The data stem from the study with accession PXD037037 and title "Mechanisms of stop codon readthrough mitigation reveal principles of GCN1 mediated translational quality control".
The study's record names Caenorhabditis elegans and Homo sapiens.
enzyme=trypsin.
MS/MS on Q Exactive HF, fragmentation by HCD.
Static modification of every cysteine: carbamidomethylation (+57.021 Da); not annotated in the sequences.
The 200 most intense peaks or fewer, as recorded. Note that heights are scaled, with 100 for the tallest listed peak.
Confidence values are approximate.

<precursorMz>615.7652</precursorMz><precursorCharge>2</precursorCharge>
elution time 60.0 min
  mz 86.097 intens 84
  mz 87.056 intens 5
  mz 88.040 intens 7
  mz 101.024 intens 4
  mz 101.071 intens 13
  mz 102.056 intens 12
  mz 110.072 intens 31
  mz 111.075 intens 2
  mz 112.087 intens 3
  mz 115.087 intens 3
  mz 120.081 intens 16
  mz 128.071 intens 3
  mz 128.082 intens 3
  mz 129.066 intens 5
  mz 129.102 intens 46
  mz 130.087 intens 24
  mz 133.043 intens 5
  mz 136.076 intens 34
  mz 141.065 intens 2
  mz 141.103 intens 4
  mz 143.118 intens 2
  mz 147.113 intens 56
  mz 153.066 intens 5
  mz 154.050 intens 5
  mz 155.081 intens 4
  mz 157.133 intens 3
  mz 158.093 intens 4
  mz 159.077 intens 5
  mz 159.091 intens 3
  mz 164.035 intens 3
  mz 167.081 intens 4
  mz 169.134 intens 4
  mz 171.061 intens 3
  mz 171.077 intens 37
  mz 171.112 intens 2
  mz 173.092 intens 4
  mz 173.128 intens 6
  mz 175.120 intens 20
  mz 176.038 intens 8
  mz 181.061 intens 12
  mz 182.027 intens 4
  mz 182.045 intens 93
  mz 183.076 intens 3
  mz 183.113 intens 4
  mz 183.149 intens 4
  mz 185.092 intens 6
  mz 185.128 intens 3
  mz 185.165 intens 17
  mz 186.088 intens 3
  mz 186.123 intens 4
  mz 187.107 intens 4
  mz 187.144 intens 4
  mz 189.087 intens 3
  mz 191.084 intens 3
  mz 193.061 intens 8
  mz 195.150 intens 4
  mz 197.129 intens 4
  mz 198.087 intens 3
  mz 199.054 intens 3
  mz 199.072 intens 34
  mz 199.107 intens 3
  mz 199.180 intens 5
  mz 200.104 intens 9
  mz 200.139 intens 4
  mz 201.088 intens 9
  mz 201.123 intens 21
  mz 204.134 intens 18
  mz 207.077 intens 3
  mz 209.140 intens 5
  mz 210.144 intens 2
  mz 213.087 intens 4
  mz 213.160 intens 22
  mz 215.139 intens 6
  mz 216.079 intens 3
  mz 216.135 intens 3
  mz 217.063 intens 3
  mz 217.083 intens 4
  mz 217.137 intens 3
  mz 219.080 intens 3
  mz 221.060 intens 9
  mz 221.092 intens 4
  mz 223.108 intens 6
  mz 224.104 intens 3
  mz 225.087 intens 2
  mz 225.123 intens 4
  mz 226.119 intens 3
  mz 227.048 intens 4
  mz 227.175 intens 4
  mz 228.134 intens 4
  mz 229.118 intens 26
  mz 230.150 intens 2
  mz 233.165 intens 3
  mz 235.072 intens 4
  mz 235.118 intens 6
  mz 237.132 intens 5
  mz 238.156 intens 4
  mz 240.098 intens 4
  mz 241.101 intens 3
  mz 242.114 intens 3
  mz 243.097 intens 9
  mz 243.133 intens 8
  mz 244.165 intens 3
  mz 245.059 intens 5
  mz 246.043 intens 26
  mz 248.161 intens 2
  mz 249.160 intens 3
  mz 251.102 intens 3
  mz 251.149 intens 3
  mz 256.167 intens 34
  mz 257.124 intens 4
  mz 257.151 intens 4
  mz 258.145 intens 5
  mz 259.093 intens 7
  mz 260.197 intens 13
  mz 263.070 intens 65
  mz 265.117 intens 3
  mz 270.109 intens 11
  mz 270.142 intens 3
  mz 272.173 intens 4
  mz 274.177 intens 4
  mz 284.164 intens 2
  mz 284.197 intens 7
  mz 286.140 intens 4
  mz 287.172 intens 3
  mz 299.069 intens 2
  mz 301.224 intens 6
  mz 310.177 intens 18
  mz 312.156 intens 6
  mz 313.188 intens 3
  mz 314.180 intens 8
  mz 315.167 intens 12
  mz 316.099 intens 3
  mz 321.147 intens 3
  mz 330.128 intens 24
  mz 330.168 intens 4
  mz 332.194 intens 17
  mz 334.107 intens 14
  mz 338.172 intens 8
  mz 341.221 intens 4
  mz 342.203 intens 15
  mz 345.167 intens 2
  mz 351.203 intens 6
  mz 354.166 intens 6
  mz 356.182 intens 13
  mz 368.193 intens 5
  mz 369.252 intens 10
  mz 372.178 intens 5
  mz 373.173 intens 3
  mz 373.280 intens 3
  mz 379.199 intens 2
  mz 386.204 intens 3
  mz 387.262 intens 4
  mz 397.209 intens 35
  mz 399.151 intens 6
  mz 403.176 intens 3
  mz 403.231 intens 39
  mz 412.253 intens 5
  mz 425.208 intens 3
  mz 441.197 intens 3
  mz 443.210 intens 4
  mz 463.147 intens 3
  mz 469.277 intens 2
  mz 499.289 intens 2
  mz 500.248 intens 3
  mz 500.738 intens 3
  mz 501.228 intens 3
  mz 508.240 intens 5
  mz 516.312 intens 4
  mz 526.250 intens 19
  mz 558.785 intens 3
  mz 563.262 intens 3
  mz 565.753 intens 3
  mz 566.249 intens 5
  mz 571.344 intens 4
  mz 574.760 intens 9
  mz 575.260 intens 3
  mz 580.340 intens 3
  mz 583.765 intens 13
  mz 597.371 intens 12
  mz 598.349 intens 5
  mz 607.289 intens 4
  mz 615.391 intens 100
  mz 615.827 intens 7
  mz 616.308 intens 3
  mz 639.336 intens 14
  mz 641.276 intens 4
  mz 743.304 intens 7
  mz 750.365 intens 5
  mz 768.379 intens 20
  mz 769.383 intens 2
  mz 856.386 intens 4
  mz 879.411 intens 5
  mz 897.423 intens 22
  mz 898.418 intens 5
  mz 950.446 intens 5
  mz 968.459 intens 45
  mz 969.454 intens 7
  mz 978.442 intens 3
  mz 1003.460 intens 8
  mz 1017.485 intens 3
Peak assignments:
m/z 147.11: y1 +K
m/z 310.18: y2 +Y
m/z 397.21: y3 +S
m/z 526.25: y4 +E
m/z 639.34: y5 +L
m/z 768.38: y6 +E
m/z 897.42: y7 +E
m/z 968.46: y8 +A
m/z 263.07: b2 +DM[Oxidation]
m/z 334.11: b3 +A
m/z 463.15: b4 +E
m/z 129.10: y1-H2O
m/z 130.09: y1-NH3
m/z 379.20: y3-H2O
m/z 508.24: y4-H2O
m/z 750.37: y6-H2O
m/z 879.41: y7-H2O
m/z 950.45: y8-H2O
m/z 199.07: b2-CH4SO
m/z 245.06: b2-H2O
m/z 270.11: b3-CH4SO
m/z 316.10: b3-H2O
m/z 399.15: b4-CH4SO
m/z 641.28: b6-CH4SO
m/z 88.04: a1
m/z 235.07: a2
m/z 583.77: parent-CH4SO 2+
m/z 312.16: internal-LES-H2O
m/z 330.13: internal-AEE
m/z 330.17: internal-LES
m/z 354.17: internal-EEL-H2O
m/z 372.18: internal-EEL
m/z 86.10: imm(L/I)
m/z 102.06: imm(E)
m/z 136.08: imm(Y)
m/z 769.38: y6 iso1
Match: DM[Oxidation]AEELESYK
Reliability: confident, 99%
PTMs: oxidation on M2
Precursor error: +3.0 ppm
Intensity explained: 36%
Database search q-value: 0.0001
Source protein: Non-muscle myosin heavy chain II (nmy-2, Q22869)
Protein positions: 1153-1162